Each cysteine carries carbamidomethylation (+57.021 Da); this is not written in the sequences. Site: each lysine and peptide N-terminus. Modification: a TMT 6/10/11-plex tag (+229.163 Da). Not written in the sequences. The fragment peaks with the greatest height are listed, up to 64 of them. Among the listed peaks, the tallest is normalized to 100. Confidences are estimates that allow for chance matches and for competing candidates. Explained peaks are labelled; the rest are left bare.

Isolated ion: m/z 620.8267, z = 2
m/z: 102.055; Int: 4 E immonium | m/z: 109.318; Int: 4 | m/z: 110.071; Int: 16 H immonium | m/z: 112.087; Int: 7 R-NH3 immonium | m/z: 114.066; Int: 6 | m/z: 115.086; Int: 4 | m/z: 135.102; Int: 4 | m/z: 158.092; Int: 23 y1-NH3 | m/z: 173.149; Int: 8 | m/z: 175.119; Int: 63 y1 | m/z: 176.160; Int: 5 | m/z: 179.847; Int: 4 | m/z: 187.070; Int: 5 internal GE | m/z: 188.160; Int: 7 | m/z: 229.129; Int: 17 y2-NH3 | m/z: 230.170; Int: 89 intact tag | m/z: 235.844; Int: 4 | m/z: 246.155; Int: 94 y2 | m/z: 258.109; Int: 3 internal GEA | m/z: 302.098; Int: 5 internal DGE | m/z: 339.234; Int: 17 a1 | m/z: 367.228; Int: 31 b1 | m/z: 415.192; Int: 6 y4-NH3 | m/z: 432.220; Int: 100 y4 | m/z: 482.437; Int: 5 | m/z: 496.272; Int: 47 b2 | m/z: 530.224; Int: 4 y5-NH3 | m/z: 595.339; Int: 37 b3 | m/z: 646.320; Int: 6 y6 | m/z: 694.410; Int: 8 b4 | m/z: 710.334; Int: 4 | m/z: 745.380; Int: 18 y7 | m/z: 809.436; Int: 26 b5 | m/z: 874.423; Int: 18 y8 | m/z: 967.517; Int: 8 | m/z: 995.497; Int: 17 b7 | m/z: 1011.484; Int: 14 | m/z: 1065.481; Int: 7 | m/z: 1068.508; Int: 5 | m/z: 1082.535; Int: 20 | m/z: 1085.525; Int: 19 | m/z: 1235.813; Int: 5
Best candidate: HEVVDGEAR
Assignment confidence: 0.99
Modified residues: only the fixed ones
Elemental formula: C49[13C]4H86N15[15N]O18
Precursor error: -1.8 ppm
From protein: Tyrosine-protein kinase JAK3 (JAK3, P52333)
Location: 541-549
Taxon: Homo sapiens
Residues whose order the peaks leave open: G6-E7

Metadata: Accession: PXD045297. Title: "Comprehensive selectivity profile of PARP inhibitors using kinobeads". Species sampled: Homo sapiens. Recorded for this sample: material: lysate mix of HEK293, K-562, HepG2 cells and placenta; method: kinobeads pull-down, TMT labelled. The peptides come from proteins digested with trypsin.